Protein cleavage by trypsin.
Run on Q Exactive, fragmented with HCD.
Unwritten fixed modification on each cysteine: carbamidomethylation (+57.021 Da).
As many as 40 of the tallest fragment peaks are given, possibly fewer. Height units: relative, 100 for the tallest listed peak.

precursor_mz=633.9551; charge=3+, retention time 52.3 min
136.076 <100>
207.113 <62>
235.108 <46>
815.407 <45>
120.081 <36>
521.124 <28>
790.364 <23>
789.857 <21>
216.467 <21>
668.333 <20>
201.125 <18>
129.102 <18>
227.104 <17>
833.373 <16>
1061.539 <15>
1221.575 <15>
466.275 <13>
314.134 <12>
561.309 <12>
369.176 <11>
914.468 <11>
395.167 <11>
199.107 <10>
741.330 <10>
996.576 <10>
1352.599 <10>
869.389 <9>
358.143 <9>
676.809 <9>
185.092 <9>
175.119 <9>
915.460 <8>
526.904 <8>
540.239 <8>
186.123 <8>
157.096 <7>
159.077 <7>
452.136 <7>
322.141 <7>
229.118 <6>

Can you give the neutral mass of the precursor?
Result 1898.843 Da; calc: (m/z − 1.00728) × 3.

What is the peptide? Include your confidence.
YASPEMCFVFSDRYK
Confidence: 99%

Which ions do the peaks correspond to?
imm(F): 120.081
y1-H2O: 129.102
imm(Y): 136.076
internal-SP-CO: 157.096
internal-AS: 159.077
internal-SP: 185.092
internal-PE-CO: 199.107
a2: 207.113
internal-PE: 227.104
b2: 235.108
internal-SPE: 314.134
b3: 322.141
internal-PEM: 358.143
y3: 466.275
y12³⁺: 526.904
y5: 668.333
y10²⁺: 676.809
y11²⁺: 741.330
y12²⁺: 789.857
y12²⁺+i: 790.364
y6: 815.407
y13²⁺: 833.373
y7: 914.468
y8: 1061.539
y9: 1221.575
y10: 1352.599